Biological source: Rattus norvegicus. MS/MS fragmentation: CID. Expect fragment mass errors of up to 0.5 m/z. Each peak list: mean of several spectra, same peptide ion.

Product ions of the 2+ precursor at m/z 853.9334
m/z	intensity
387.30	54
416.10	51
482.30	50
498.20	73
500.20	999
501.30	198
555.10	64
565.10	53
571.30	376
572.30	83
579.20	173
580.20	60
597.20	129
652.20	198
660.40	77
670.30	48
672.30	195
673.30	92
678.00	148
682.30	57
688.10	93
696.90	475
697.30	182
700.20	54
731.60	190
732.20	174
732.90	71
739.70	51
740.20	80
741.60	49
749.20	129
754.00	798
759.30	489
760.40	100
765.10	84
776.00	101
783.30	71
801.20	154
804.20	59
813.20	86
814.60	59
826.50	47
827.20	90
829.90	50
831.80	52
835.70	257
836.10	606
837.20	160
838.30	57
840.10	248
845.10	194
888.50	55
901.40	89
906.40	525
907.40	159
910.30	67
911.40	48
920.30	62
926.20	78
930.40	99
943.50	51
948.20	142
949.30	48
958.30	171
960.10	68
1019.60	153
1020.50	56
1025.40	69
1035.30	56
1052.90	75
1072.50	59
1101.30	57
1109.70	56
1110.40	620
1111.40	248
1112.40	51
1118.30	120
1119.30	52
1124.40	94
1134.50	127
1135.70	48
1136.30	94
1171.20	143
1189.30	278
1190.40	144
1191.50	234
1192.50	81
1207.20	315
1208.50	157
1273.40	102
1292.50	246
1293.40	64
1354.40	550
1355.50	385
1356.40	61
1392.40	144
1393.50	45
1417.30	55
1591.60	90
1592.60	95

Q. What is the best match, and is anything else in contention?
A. IDSVTGDIFSTAPLDR
Assignment confidence: very strong, 99%

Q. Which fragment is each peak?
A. 500.20 (y4), 571.30 (y5), 672.30 (y6), 759.30 (y7), 906.40 (y8), 1019.60 (y9), 1134.50 (y10), 1191.50 (y11), 1292.50 (y12), 688.10 (b7), 801.20 (b8), 1035.30 (b10), 888.50 (y8-H2O), 498.20 (b5-H2O), 555.10 (b6-H2O), 670.30 (b7-H2O), 783.30 (b8-H2O), 930.40 (b9-H2O), 845.10 (precursor-H2O^2+), 501.30 (y4 13C), 572.30 (y5 13C), 673.30 (y6 13C), 760.40 (y7 13C), 907.40 (y8 13C), 1020.50 (y9 13C), 1135.70 (y10 13C), 1192.50 (y11 13C), 1293.40 (y12 13C)

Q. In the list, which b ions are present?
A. b7, b8 and b10.

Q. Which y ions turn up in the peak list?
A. y4, y5, y6, y7, y8, y9, y10, y11 and y12.

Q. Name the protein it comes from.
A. Cadherin-17 (Cdh17, P55281), residues 611 to 626.